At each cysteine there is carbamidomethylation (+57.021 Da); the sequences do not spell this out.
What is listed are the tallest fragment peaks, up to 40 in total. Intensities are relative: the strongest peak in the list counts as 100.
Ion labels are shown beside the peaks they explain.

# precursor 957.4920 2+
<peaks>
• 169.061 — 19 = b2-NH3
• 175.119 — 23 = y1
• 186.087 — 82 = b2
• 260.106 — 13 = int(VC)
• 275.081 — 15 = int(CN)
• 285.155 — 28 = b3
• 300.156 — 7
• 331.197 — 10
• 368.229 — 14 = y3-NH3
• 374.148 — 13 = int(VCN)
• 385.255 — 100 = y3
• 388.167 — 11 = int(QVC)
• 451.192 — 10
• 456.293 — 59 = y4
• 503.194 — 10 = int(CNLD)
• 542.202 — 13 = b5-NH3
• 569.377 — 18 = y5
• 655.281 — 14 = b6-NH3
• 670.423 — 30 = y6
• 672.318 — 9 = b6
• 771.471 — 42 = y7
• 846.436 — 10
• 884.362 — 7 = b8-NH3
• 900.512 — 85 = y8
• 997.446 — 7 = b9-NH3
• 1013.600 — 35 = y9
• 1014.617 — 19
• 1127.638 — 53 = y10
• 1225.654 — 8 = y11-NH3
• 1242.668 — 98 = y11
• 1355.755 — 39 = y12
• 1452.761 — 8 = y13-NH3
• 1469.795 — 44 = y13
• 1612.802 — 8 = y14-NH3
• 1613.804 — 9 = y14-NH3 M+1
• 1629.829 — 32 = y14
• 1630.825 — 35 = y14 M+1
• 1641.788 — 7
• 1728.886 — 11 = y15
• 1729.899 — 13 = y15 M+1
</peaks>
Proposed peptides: {"GQVCNLDNIETTLAPLR": "secure"}
Modified residues: only the fixed ones
Molecular formula: C80H136N24O28S
Monoisotopic mass: 1912.9677 Da
Precursor mass error: +0.9 ppm
Bonds covered: 14 of 16
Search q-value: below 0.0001
Organism: Bdellovibrio bacteriovorus
Observed mass: 1912.969 Da

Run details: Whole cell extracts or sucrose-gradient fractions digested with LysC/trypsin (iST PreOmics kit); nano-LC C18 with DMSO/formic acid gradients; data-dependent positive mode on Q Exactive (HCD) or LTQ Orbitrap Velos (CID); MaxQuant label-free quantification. Sample details: organism: Bdellovibrio bacteriovorus; material: cells; extract: whole cell extract; method: Q Exactive, HCD, 120 min gradient. For digestion, trypsin was used. The fragments were produced by HCD.